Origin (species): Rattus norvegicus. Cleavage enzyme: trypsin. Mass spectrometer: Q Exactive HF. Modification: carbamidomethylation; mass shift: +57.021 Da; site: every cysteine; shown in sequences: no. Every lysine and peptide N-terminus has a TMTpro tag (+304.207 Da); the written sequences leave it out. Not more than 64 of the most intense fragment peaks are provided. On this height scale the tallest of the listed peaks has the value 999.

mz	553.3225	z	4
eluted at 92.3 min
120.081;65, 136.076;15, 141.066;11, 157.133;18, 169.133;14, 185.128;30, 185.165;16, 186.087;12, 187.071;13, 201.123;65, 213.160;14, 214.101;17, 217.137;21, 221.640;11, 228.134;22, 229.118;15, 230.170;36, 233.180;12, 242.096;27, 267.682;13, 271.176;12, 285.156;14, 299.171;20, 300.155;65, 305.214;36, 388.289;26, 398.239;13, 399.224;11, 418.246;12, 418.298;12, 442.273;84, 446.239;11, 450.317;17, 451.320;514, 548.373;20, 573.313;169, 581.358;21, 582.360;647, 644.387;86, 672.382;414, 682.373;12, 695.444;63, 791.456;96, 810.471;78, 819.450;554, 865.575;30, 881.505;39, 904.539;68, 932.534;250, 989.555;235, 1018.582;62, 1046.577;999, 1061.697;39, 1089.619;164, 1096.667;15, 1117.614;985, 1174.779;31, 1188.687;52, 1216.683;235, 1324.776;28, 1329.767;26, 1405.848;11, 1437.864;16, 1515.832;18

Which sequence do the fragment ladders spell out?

For precursor m/z 553.3225 and charge 4+: neutral mass 2209.261 Da.

In the y series, reading runs from the C-terminus and begins at water plus a proton (19.018):
y1 451.320: +432.302 = K(+304.21)
y2 582.360: +131.040 = M
y3 695.444: +113.084 = L/I
y4 810.471: +115.027 = D
y5 881.505: +71.034 = A
MH+ minus the last y ion: 1328.76 = a gap (residues unknown)

b fragments, read from the N-terminus, starting with one proton (1.007):
b1 442.273: +441.266 = H with the terminal +304.21
b2 573.313: +131.040 = M
b3 672.382: +99.069 = V
b4 819.450: +147.068 = F
b5 932.534: +113.084 = L/I
b6 989.555: +57.021 = G
b7 1046.577: +57.022 = G
b8 1117.614: +71.037 = A
b9 1216.683: +99.069 = V
b10 1329.767: +113.084 = L/I
b? 1515.832: +186.065 = a gap that fits W, or A + D, or E + G (order open)
MH+ less water exceeds the last b ion by 676.43, corresponding to a gap (residues unknown)

The matched sequence, HMVFLGGAVLADIMK, has a theoretical mass of 2209.261 Da. The masses do not tell L from I, so that choice is not read from the ladders.

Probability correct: 99%
Assigned peaks: {"imm F": 120.08, "internal-LA-CO": 157.13, "internal-LA": 185.13, "internal-VL-CO": 185.17, "internal-GGA": 186.09, "internal-AD": 187.07, "internal-DI-CO": 201.12, "internal-VL": 213.16, "b1^2+": 221.64, "internal-LGG": 228.13, "internal-DI": 229.12, "internal-GGAV": 285.16, "internal-LGGA": 299.17, "internal-LAD": 300.16, "whole tag": 305.21, "internal-VLAD": 399.22, "b1": 442.27, "y1": 451.32, "b2": 573.31, "y2": 582.36, "a3": 644.39, "b3": 672.38, "y3": 695.44, "a4": 791.46, "y4": 810.47, "b4": 819.45, "y5": 881.51, "a5": 904.54, "b5": 932.53, "b6": 989.56, "a7": 1018.58, "b7": 1046.58, "a8": 1089.62, "b8": 1117.61, "a9": 1188.69, "b9": 1216.68, "b10": 1329.77, "b12": 1515.83}